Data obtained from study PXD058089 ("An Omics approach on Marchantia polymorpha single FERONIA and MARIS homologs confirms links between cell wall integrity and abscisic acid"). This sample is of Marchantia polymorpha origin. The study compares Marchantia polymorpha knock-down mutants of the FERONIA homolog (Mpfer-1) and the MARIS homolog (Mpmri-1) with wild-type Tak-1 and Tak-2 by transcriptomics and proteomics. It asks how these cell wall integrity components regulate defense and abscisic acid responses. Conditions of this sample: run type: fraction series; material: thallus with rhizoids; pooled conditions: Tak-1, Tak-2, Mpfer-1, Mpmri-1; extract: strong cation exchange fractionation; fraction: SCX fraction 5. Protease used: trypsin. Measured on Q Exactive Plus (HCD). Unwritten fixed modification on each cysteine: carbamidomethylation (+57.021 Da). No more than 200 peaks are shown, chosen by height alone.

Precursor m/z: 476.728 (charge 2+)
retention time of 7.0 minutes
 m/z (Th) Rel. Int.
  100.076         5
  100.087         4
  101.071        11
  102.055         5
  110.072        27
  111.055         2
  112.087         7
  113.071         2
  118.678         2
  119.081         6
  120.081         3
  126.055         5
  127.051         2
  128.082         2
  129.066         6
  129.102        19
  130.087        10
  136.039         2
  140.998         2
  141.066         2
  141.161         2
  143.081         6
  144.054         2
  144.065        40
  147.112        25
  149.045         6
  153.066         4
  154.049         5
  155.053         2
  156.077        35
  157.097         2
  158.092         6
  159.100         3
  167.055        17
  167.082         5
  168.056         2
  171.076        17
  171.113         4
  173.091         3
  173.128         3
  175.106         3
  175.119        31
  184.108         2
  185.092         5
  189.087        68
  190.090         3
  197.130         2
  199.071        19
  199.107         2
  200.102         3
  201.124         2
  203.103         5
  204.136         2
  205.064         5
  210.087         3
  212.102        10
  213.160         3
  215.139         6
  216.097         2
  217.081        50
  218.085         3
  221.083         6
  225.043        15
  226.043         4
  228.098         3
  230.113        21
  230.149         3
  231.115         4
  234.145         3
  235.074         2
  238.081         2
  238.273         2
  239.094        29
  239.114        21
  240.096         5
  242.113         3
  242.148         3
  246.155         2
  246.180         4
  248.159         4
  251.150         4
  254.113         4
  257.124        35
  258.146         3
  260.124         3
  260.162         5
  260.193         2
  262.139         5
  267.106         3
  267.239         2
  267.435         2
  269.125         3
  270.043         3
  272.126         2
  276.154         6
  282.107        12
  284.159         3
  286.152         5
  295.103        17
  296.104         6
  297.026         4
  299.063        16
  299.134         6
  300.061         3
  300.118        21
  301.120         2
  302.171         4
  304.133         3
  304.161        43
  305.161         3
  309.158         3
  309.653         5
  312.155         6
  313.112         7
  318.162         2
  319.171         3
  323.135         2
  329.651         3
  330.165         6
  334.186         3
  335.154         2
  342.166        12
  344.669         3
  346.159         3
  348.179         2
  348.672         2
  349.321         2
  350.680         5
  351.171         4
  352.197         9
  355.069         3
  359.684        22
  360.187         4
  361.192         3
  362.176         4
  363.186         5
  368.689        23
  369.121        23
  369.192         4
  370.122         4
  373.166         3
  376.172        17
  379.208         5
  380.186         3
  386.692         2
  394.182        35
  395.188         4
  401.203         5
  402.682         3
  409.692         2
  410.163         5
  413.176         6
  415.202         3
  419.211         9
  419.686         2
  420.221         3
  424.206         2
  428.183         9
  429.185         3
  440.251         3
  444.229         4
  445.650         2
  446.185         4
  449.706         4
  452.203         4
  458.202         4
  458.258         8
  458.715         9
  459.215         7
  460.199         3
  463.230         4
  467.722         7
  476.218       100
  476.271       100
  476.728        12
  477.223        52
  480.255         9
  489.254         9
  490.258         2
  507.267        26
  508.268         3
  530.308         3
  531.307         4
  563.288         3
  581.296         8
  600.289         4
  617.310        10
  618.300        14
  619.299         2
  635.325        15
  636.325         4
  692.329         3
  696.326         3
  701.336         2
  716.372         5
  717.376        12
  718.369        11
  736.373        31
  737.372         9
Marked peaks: 156.077 y1 +H, 257.124 y2 +T, 394.182 y3 +H, 507.267 y4 +I, 635.325 y5 +Q, 318.162 y5++, 736.373 y6 +T, 368.689 y6++, 419.211 y7++ +T, 217.081 b2 +DT, 446.185 b4 +TQ, 696.326 b6 +IH, 348.672 b6++, 239.114 y2-H2O, 376.172 y3-H2O, 489.254 y4-H2O, 617.310 y5-H2O, 618.300 y5-NH3, 309.158 y5-H2O++, 309.653 y5-NH3++, 359.684 y6-H2O++, 199.071 b2-H2O, 300.118 b3-H2O, 189.087 a2, 467.722 parent-H2O++, 476.728 parent++, 175.106 internal-TT-CO, 185.092 internal-TT-H2O, 203.103 internal-TT, 212.102 internal-TQ-H2O, 230.113 internal-TQ, 242.148 internal-QI, 251.150 internal-IH, 334.186 internal-IHT-H2O, 352.197 internal-IHT, 379.208 internal-QIH, 480.255 internal-TQIH, 101.071 imm. Q, 110.072 imm. H, 190.090 a2 M+1, 218.085 b2 M+1, 231.115 internal-TQ M+1, 301.120 b3-H2O M+1, 360.187 y6-H2O++ M+1, 369.192 y6++ M+1, 395.188 y3 M+1, 490.258 y4-H2O M+1, 508.268 y4 M+1, 619.299 y5-NH3 M+1, 636.325 y5 M+1, 737.372 y6 M+1
Assignment: DTTQIHTH
Est. probability: 0.99
Intensity explained: 38% | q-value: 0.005